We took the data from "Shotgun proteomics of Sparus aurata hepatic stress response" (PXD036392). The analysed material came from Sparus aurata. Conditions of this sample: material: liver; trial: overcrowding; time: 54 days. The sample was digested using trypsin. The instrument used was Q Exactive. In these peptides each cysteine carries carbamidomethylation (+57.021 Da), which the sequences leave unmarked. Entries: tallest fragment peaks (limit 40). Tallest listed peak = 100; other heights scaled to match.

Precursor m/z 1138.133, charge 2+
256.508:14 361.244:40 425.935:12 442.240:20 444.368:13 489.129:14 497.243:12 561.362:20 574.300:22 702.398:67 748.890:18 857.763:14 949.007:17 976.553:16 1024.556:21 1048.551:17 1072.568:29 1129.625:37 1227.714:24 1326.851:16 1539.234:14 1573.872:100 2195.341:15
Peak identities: y3 (361.244), y5 (561.362), b6 (574.300), b7 (702.398), b19-H2O++ (949.007), y20++ (1024.556), y10 (1048.551), prec-NH3++ (1129.625), b12 (1227.714), y15 (1573.872)
Peptide: KVGGMTKPTTLISVEGDTVTLK
Reliability: very likely, 90%
Molecular formula: C99H175N25O33S
Calculated monoisotopic mass: 2274.2505 Da
Share of listed intensity explained: 64%
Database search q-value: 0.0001
Observed mass: 2274.251 Da
Residues the ladder does not order: K1-V2, G3-T6, P8-I12, S13-D17, T18-V19, T20-K22